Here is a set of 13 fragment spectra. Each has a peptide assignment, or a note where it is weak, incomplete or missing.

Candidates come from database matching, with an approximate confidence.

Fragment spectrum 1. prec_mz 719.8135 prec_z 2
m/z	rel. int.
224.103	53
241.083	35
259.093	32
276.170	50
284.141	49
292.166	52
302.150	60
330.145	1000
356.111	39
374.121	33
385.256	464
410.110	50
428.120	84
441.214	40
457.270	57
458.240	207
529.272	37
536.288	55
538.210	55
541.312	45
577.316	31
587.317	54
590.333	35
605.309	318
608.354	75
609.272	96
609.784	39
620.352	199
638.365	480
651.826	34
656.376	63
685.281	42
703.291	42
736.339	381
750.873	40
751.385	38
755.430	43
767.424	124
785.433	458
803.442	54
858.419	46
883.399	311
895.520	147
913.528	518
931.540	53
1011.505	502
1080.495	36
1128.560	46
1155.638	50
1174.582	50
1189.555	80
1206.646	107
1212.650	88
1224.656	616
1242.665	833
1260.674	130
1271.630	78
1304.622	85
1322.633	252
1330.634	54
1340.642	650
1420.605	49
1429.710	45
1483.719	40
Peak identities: y3 at 385.256, y6 at 736.339, y7 at 883.399, y8 at 1011.505, y9 at 1174.582, y10 at 1271.630, b3 at 428.120, b5 at 703.291, y5-H3PO4 at 541.312, y6-H3PO4 at 638.365, y7-H3PO4 at 785.433, y8-H3PO4 at 913.528, y8-H3PO4(2+) at 457.270, y10-H3PO4(2+) at 587.317, b3-H3PO4 at 330.145, b3-H2O at 410.110, b4-H3PO4 at 458.240, b4-H2O at 538.210, b5-H3PO4 at 605.309, b5-H2O at 685.281, internal-KF at 276.170, internal-YK at 292.166, internal-PYKF at 536.288
First choice: S[Phospho]PYKFPSS[Phospho]PLR, 90%; S[Phospho]PYKFPS[Phospho]SPLR, 10%
The site of the modification is ambiguous.

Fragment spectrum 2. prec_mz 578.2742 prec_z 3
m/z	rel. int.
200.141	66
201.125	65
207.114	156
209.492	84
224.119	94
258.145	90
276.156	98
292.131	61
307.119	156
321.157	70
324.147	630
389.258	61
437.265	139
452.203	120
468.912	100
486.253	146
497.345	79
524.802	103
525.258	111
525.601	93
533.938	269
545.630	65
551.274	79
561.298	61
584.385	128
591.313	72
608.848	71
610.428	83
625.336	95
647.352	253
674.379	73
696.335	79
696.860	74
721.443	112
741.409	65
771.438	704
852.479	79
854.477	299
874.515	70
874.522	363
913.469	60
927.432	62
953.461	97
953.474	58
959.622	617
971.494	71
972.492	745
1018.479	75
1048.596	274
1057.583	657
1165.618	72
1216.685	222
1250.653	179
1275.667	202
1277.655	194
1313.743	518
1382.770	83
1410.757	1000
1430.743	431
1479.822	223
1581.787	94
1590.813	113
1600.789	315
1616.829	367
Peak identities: y2 at 276.156, y4 at 561.298, y5 at 674.379, y6 at 771.438, b2 at 324.147, b3 at 452.203, b4 at 551.274, y2-H2O at 258.145, y7-H3PO4 at 854.477, y11-H2O(2+) at 696.335
First choice: WHQVETT[Phospho]PLREEK, 95%; WHQVET[Phospho]TPLREEK, 5%
The site of the modification is ambiguous.

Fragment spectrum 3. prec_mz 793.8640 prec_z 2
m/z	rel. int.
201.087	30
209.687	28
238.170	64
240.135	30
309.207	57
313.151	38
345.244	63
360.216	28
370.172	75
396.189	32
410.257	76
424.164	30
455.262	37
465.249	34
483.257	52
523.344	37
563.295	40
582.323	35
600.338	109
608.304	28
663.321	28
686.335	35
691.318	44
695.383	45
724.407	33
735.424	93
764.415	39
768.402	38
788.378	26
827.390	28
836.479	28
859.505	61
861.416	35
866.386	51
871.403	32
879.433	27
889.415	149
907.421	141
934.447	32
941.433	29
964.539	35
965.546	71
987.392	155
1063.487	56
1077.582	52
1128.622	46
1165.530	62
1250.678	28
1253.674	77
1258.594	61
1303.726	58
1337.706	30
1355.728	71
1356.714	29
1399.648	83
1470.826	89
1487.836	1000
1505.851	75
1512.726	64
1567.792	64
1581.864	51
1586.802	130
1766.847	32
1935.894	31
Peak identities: y6 at 600.338, y11 at 1077.582, b10 at 987.392, y6-H2O at 582.323, b10-H3PO4 at 889.415, b14-H3PO4 at 1258.594, b15-H3PO4(2+) at 686.335
First choice: T[Phospho]PSGSHSGPVPSQGLV, 55%; TPS[Phospho]GSHSGPVPSQGLV, 10%; TPSGS[Phospho]HSGPVPSQGLV, 10%; TPSGSHS[Phospho]GPVPSQGLV, 10%
The site of the modification is ambiguous.

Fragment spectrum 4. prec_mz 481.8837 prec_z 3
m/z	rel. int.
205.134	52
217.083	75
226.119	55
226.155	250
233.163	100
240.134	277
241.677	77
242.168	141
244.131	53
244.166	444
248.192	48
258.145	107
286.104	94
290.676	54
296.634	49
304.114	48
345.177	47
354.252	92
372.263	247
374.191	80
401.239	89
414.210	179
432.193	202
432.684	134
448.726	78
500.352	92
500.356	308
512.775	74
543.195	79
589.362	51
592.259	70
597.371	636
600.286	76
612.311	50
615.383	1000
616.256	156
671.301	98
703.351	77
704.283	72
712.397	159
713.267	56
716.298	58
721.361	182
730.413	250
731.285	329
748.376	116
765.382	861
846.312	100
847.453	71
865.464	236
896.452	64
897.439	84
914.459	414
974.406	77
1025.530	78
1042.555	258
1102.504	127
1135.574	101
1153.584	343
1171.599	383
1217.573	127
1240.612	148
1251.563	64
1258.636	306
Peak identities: y2 at 244.166, y3 at 372.263, y4 at 500.356, y5 at 615.383, y6 at 730.413, b3 at 304.114, y2-H2O at 226.155, y3-H2O at 354.252, y4-NH3(2+) at 242.168, y5-H2O at 597.371, y6-H2O at 712.397, y8-H3PO4 at 914.459, y9-H3PO4 at 1042.555, y10-H3PO4 at 1171.599, y10-H2O at 1251.563, y11-H3PO4 at 1258.636, b3-H2O at 286.104, b6-H3PO4 at 616.256, b7-H3PO4 at 731.285, b8-H3PO4 at 846.312, b9-H3PO4 at 974.406, b10-H3PO4 at 1102.504, b11-H3PO4(2+) at 600.286, internal-SE at 217.083, internal-EK-H2O at 240.134, internal-DK at 244.131, internal-EK at 258.145, internal-SEK at 345.177
First choice: SSEKS[Phospho]DDDKKPK, 85%; S[Phospho]SEKSDDDKKPK, 5%
The site of the modification is ambiguous.

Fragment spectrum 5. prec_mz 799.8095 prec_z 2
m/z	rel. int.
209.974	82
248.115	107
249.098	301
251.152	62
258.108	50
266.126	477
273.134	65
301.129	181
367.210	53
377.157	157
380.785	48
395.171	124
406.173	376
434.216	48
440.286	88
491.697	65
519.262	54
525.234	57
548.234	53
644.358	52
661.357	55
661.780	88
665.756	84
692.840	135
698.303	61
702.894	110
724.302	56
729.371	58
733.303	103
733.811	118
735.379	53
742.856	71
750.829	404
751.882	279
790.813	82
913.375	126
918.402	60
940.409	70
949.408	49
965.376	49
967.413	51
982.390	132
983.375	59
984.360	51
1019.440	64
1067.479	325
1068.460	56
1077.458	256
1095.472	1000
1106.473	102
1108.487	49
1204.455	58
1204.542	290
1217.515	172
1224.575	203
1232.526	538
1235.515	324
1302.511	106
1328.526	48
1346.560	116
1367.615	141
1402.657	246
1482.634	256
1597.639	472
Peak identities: y3 at 406.173, y4 at 519.262, y10 at 1204.455, b2 at 266.126, b3 at 395.171, b8 at 913.375, b11(2+) at 665.756, y8-H3PO4 at 918.402, y9-H3PO4 at 1019.440, y10-H3PO4 at 1106.473, y11-H3PO4 at 1235.515, b2-H2O at 248.115, b2-NH3 at 249.098, b3-H2O at 377.157, b9-H3PO4 at 982.390, b9-H3PO4(2+) at 491.697, b10-H3PO4 at 1095.472, b10-H3PO4(2+) at 548.234, b11-H3PO4 at 1232.526, b12-H3PO4(2+) at 698.303, precursor-H3PO4(2+) at 750.829, precursor-H2O(2+) at 790.813, internal-LH at 251.152, internal-QE at 258.108, internal-HY-CO at 273.134, internal-HY at 301.129
First choice: HQESTTDNS[Phospho]LHYS, 80%; HQESTT[Phospho]DNSLHYS, 10%
The site of the modification is ambiguous.

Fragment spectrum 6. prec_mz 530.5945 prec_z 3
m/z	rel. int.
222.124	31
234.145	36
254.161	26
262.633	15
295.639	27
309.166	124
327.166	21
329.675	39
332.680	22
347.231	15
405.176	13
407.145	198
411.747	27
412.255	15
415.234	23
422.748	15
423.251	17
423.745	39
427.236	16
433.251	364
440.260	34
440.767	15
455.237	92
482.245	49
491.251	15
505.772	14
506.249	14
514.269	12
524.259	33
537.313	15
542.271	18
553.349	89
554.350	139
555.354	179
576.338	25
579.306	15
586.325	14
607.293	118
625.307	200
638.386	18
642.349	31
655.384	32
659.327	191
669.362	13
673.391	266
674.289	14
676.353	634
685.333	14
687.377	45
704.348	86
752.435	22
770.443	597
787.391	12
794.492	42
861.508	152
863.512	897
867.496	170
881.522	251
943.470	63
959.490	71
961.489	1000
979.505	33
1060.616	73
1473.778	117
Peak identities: y2 at 234.145, y3 at 347.231, y5 at 576.338, y6 at 673.391, y7 at 770.443, y8 at 867.496, b2 at 254.161, b4 at 455.237, b5 at 542.271, y6-H2O at 655.384, y7-H2O at 752.435, b5-H2O at 524.259, b5-H2O(2+) at 262.633, internal-PTQ at 327.166
First choice: RPSNST[Phospho]PPPTQLSK, 85%; RPSNS[Phospho]TPPPTQLSK, 10%
The site of the modification is ambiguous.

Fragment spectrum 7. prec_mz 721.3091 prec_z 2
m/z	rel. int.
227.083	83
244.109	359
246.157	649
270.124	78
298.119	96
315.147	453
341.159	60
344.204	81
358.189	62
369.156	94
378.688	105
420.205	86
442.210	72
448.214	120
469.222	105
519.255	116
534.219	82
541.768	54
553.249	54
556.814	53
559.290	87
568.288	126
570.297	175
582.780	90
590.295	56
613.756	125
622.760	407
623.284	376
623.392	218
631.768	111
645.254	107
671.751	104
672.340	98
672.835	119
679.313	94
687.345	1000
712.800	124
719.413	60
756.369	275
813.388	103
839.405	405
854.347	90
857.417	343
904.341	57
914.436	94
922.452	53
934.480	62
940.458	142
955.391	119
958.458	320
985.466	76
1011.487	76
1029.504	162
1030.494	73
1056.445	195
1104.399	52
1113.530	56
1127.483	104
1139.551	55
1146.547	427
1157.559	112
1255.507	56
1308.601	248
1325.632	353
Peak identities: y2 at 246.157, y4 at 448.214, y5 at 519.255, y6 at 590.295, y7 at 687.345, y8 at 854.347, y9 at 955.391, y10 at 1056.445, y11 at 1127.483, b2 at 244.109, b3 at 315.147, y8-H3PO4 at 756.369, y8-H3PO4(2+) at 378.688, y9-H3PO4 at 857.417, y10-H3PO4 at 958.458, y11-H3PO4 at 1029.504, y13-H3PO4 at 1157.559, b5-H2O at 469.222, precursor-NH3(2+) at 712.800
First choice: WGAATTS[Phospho]PAASDAR, 99%

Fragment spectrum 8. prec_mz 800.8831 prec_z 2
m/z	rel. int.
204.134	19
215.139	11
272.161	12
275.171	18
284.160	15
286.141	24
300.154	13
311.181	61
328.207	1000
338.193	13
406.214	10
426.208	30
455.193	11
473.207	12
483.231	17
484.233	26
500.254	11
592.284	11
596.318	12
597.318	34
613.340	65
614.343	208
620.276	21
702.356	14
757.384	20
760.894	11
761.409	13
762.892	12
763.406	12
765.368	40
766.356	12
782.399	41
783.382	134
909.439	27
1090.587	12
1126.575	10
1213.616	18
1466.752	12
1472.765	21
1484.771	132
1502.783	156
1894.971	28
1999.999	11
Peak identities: y2 at 204.134, y3 at 275.171, b3 at 272.161
First choice: SALSSSLRDLS[Phospho]EAGK, 25%; SALSSS[Phospho]LRDLSEAGK, 10%; SALS[Phospho]SSLRDLSEAGK, 10%; SALSS[Phospho]SLRDLSEAGK, 10%
The site of the modification is ambiguous.

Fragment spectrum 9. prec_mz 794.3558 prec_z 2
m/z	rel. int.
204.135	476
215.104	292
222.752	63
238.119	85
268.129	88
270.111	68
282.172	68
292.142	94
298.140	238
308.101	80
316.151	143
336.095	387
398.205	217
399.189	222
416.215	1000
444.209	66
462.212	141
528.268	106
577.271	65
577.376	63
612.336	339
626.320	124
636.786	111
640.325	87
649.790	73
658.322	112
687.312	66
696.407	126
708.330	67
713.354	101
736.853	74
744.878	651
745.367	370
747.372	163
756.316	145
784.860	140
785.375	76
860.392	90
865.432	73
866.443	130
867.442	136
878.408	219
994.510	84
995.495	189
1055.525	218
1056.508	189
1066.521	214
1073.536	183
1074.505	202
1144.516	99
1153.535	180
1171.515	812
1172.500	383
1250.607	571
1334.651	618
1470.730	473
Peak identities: y2 at 204.135, y4 at 416.215, y6 at 612.336, y11 at 1171.515, y12(2+) at 636.786, y13(2+) at 687.312, b2 at 215.104, b3 at 316.151, b7 at 708.330, b11 at 1172.500, y4-H2O at 398.205, y11-H3PO4 at 1073.536, b3-H2O at 298.140, b4-H2O at 399.189, b9-H3PO4 at 878.408, precursor-H3PO4(2+) at 745.367, internal-PDG at 270.111, internal-PGH at 292.142
First choice: DVTTPGHS[Phospho]TPVPDGK, 50%; DVTTPGHST[Phospho]PVPDGK, 50%
The site of the modification is ambiguous.

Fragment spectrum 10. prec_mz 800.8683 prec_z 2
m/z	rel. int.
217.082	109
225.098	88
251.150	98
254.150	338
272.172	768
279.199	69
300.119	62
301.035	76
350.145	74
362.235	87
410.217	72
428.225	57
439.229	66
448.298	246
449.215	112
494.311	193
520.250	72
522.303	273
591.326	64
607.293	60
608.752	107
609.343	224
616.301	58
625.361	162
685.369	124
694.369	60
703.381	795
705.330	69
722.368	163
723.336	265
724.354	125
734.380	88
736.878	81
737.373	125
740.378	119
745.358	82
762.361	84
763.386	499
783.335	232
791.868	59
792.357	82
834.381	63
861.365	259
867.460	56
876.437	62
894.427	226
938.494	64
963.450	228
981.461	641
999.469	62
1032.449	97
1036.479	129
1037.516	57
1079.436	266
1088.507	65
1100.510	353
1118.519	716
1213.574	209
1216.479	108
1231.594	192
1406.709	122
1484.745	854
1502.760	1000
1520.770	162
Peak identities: y2 at 272.172, y7 at 861.365, y9 at 1079.436, y10(2+) at 608.752, b5 at 522.303, b6 at 609.343, b7 at 740.378, y4-H3PO4 at 428.225, y7-H3PO4 at 763.386, y8-H3PO4 at 894.427, y9-H3PO4 at 981.461, y10-H3PO4 at 1118.519, b3-H2O at 254.150, b6-H2O at 591.326, b7-H2O at 722.368, b8-H2O(2+) at 410.217, b12-H3PO4 at 1231.594, b12-H3PO4(2+) at 616.301, a5 at 494.311, precursor-H2O(2+) at 791.868, precursor-NH3(2+) at 792.357, internal-HS at 225.098, internal-LH at 251.150
First choice: ASLLHSMPTHSS[Phospho]PR, 90%; ASLLHSMPTHS[Phospho]SPR, 10%
The site of the modification is ambiguous.

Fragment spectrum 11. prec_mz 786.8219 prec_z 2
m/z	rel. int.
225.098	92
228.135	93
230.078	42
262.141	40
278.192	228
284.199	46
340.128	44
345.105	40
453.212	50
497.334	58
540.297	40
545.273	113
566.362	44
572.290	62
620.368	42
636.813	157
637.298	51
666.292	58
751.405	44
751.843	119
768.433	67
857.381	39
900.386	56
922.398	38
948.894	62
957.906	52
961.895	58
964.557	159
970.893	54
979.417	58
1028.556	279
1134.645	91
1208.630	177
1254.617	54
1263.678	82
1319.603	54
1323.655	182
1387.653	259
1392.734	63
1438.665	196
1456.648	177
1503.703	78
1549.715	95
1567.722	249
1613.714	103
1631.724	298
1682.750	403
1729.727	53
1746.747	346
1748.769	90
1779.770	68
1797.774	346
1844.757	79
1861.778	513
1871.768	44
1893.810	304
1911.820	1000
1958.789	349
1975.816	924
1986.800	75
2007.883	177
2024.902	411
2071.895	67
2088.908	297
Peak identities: y2 at 262.141, y4 at 545.273, b2 at 225.098, b3 at 340.128, b4 at 453.212
First choice: HSDLFSSSS[Phospho]PWDK, 30%; HSDLFS[Phospho]SSSPWDK, 30%; HSDLFSS[Phospho]SSPWDK, 15%; HSDLFSSS[Phospho]SPWDK, 10%
The site of the modification is ambiguous.

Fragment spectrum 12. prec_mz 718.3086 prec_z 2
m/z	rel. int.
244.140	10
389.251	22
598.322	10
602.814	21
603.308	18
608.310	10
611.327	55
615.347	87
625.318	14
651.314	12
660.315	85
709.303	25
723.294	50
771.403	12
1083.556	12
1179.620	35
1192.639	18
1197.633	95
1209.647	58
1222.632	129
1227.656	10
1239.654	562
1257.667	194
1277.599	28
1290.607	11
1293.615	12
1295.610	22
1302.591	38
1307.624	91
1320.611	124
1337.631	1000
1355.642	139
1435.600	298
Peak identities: y3 at 389.251, y5 at 615.347, b2 at 244.140, y5-NH3 at 598.322, y7-H3PO4 at 771.403, b6-H3PO4 at 723.294, precursor-H2O(2+) at 709.303, precursor at 1435.600
First choice: RSS[Phospho]RSS[Phospho]PELTR, 55%; RSS[Phospho]RS[Phospho]SPELTR, 15%; RS[Phospho]SRSS[Phospho]PELTR, 10%; RSSRS[Phospho]S[Phospho]PELTR, 5%
The site of the modification is ambiguous.

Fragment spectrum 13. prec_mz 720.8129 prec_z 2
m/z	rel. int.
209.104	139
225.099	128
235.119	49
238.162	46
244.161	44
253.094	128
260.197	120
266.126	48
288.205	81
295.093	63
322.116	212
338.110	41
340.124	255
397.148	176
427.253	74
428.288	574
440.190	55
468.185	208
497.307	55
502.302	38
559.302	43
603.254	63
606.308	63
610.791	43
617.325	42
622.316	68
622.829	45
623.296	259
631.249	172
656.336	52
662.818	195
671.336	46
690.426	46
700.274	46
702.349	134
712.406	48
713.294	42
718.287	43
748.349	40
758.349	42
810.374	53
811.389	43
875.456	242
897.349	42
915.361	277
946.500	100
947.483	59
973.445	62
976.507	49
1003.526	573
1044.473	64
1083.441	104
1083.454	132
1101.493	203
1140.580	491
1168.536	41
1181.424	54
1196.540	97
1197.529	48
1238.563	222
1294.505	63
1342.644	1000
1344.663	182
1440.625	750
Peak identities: y2 at 260.197, y4 at 428.288, y7 at 810.374, y8 at 973.445, y9 at 1044.473, y10 at 1101.493, y11 at 1238.563, b3 at 340.124, b4 at 397.148, b5 at 468.185, b6 at 631.249, b7 at 718.287, b11 at 1181.424, b12 at 1294.505, y5-H3PO4 at 497.307, y7-H3PO4 at 712.406, y8-H3PO4 at 875.456, y9-H3PO4 at 946.500, y10-H3PO4 at 1003.526, y11-H3PO4 at 1140.580, b3-H2O at 322.116, b7-H2O at 700.274, b9-H3PO4 at 915.361, b11-H3PO4 at 1083.454, b12-H3PO4 at 1196.540, a5 at 440.190, a6 at 603.254, precursor at 1440.625, internal-DH-CO at 225.099, internal-DH at 253.094, internal-HGA at 266.126
First choice: SDHGAYSQS[Phospho]PAIK, 98%

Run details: The sample material stems from Homo sapiens. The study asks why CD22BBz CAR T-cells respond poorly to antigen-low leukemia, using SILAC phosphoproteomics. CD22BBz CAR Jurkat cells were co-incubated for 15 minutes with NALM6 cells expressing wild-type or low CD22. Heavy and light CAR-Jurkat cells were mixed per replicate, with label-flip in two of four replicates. Cleaved with trypsin. Which instrument? Q Exactive HF-X. Fragments with a clear isotope pattern were recalculated as singly charged ions.